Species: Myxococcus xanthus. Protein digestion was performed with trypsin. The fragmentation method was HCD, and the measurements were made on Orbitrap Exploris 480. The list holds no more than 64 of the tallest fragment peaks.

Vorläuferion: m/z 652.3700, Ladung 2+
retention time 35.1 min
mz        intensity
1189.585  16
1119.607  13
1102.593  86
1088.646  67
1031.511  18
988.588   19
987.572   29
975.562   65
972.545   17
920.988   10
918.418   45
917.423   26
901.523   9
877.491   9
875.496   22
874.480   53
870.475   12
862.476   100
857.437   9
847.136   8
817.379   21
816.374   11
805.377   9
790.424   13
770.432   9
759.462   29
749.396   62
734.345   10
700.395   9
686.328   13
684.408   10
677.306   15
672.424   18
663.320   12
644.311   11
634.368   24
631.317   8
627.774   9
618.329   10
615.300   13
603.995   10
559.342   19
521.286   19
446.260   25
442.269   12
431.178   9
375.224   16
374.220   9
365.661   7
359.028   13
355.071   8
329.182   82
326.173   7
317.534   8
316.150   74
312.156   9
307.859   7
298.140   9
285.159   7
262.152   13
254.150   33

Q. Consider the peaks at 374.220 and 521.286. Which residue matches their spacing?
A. Peak-to-peak difference 147.066; matches phenylalanine (F), residue mass 147.068.

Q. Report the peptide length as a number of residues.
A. Length: 11 residues.

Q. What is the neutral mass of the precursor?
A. Neutral mass: 1302.725 Da; formula: (m/z − 1.00728) × 2.

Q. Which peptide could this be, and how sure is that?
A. SQLILDIFAQR
Confidence in the match: 99%

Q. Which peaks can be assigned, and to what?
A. [(312.156, "b3-NH3"), (329.182, "b3"), (374.220, "y3"), (442.269, "b4"), (521.286, "y4"), (634.368, "y5"), (749.396, "y6"), (862.476, "y7"), (975.562, "y8"), (1088.646, "y9")]
Another precursor seems to contribute: SLDLDSIIAEVK (2+, m/z 651.86): b3 316.150, y3 375.224, y4 446.260, y5 559.342, y7 759.462, y9 987.572